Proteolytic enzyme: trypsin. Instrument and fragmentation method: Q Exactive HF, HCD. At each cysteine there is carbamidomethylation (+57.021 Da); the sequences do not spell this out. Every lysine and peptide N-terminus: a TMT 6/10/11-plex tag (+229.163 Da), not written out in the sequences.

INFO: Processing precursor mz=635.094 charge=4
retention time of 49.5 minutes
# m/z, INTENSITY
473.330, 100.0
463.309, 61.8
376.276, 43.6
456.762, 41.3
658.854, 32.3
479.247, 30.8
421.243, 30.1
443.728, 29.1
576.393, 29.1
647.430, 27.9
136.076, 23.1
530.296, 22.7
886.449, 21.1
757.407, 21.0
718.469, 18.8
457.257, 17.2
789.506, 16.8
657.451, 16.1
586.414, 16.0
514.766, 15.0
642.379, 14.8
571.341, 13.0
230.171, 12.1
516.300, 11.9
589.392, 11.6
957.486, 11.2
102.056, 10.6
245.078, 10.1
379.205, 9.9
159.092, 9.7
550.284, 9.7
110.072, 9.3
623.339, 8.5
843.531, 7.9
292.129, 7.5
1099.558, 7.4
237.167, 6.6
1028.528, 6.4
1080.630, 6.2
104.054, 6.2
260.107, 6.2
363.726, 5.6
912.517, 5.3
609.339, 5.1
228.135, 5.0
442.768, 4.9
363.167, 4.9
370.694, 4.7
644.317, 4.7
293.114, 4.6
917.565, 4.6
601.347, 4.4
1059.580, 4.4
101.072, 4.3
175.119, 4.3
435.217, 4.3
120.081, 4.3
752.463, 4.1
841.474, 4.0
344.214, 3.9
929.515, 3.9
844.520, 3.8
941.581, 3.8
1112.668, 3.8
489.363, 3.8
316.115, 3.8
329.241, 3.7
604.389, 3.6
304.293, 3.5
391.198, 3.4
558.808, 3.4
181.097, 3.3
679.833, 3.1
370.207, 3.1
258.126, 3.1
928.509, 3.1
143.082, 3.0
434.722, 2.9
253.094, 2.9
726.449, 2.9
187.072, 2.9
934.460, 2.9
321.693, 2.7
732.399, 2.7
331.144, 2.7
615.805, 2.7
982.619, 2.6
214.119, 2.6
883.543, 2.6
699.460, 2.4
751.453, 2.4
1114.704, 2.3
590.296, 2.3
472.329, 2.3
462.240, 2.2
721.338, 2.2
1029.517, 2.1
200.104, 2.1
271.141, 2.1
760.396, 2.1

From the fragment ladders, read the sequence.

Precursor (4+) at m/z 635.094: neutral mass 2536.347 Da.

Beginning at water plus a proton (19.018), read the y ions from the C-terminus:
y1 376.276: +357.258 = K(+229.16)
y2 463.309: +87.033 = S
y3 576.393: +113.084 = L/I
y4 647.430: +71.037 = A
y5 718.469: +71.039 = A
y6 789.506: +71.037 = A
y7 917.565: +128.059 = Q
y8 1080.630: +163.065 = Y
From the final y ion to the whole peptide (MH+): 1456.72 = a gap, not read here

From the N-terminus, the b series, with one proton (1.007) as its origin:
b1 344.214: +343.207 = N with the terminal +229.16
b3 571.341: +227.127 = a gap consistent with A + R, or L/I + N, or Q + V
b4 642.379: +71.038 = A
b5 757.407: +115.028 = D
b6 886.449: +129.042 = E
b7 957.486: +71.037 = A
b8 1028.528: +71.042 = A
b9 1099.558: +71.030 = A

Given the precursor mass, the b ion at 1099.558 and the y ion at 1080.630 break bonds that are 358.17 apart: a gap, not read here

Reading, N- to C-terminus: N[gap 227.127]ADEAAA[gap 358.17]YQAAALSK (unresolved stretches are given as masses). Each L may be isoleucine.

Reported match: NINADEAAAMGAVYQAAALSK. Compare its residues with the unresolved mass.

227.127: IN, 227.127 by calculation
358.17: MGAV, 358.167 by calculation
The peptide's calculated mass is 2536.336 Da.

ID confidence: confident
Assigned peaks: 463.309 is y2 | 376.276 is y1 | 576.393 is y3 | 647.430 is y4 | 136.076 is imm Y | 886.449 is b6 | 757.407 is b5 | 718.469 is y5 | 789.506 is y6 | 642.379 is b4 | 571.341 is b3 | 230.171 is whole tag | 957.486 is b7 | 102.056 is imm E | 1099.558 is b9 | 1028.528 is b8 | 1080.630 is y8 | 104.054 is imm M | 260.107 is AMG internal | 228.135 is GAV internal | 363.167 is YQA internal | 917.565 is y7 | 101.072 is imm Q | 344.214 is b1 | 316.115 is ADE internal | 391.198 is VYQ internal | 331.144 is AAMG internal | 214.119 is AAA internal | 271.141 is QAA internal
Apparently also in the isolation window: FLVHDAFWALPK, charge 3, m/z 634.71; its peaks: 473.330 is y2 | 586.414 is y3 | 589.392 is b3 | 657.451 is y4 | 726.449 is b4 | 841.474 is b5 | 843.531 is y5 | 912.517 is b6 | 1059.580 is b7